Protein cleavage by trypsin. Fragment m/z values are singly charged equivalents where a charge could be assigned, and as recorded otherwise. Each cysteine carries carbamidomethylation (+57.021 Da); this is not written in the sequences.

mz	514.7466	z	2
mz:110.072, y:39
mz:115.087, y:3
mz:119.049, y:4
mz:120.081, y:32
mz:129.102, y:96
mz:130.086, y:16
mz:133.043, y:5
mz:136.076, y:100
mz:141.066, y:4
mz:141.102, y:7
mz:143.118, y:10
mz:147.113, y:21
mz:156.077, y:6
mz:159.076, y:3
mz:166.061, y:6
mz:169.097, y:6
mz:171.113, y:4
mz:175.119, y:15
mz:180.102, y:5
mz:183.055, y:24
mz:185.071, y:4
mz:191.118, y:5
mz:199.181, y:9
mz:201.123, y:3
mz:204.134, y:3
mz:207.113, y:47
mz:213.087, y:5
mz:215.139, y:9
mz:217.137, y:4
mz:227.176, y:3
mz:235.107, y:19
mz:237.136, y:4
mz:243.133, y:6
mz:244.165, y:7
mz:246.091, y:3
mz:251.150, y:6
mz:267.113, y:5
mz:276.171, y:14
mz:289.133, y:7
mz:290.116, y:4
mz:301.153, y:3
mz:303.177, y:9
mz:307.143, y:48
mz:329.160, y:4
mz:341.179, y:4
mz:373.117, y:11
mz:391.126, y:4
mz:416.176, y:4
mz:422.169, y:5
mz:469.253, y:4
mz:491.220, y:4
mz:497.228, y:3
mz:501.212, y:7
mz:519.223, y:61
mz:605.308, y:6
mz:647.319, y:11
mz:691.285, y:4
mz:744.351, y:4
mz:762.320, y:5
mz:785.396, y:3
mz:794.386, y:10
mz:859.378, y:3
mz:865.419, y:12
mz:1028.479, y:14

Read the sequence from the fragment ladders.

The 2+ precursor ion, m/z 514.7466, has neutral mass 1027.479 Da.

y series, C-terminal end first, starting from the mass of water plus a proton (19.018):
y1 147.113: +128.095 = K
y2 307.143: +160.030 = C(+57.02)
y3 422.169: +115.026 = D
y4 519.223: +97.054 = P
y5 647.319: +128.096 = K
y6 794.386: +147.067 = F
y7 865.419: +71.033 = A
Gap between the last y ion and the whole peptide (MH+): 163.07 = Y

So the match is YAFKPDCK, and its mass works out to 1027.480 Da.

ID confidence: confident, 99%
Matched peaks:
- imm(F), 120.081
- y1-H2O, 129.102
- y1-NH3, 130.086
- imm(C(cam)), 133.043
- imm(Y), 136.076
- y1, 147.113
- a2, 207.113
- int(PD), 213.087
- b2, 235.107
- int(FK), 276.171
- y2-H2O, 289.133
- y2-NH3, 290.116
- y2, 307.143
- int(KPD), 341.179
- int(PDC), 373.117
- y3, 422.169
- y4-H2O, 501.212
- y4, 519.223
- y5, 647.319
- y6, 794.386
- y7, 865.419